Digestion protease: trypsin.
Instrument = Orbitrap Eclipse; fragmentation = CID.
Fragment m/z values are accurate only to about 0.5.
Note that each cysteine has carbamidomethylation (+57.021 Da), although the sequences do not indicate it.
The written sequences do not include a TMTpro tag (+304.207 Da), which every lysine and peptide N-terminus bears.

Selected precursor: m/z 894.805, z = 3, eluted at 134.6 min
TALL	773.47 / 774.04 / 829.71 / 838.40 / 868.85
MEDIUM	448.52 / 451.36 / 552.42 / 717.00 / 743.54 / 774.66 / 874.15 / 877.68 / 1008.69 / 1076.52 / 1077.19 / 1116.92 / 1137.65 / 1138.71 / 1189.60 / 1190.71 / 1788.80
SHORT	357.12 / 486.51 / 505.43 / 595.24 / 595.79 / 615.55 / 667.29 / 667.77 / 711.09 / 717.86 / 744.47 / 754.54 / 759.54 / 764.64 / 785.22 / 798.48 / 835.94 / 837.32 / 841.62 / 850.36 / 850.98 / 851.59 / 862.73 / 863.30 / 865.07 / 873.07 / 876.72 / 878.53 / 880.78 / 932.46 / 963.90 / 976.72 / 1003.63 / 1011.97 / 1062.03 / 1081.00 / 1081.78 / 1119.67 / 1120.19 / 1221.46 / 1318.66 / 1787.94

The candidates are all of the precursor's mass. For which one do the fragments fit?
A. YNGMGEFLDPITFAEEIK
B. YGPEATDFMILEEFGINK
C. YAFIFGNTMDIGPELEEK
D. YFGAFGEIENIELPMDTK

Best fit: D

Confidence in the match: 0.99
Assignments:
- 451.36: y1
- 552.42: y2
- 667.29: y3
- 798.48: y4
- 448.52: y5(2+)
- 1137.65: y7
- 868.85: y12(2+)
- 615.55: b2
- 743.54: b4
- 1076.52: b7
- 1189.60: b8
- 1318.66: b9
- 717.00: b10(2+)
- 773.47: b11(2+)
- 838.40: b12(2+)
- 1787.94: b13
- 1116.92: b17(2+)
- 1119.67: y7-H2O
- 764.64: b11-H2O(2+)
- 1008.69: y6 or b15(2+)
- 744.47: b4 M+1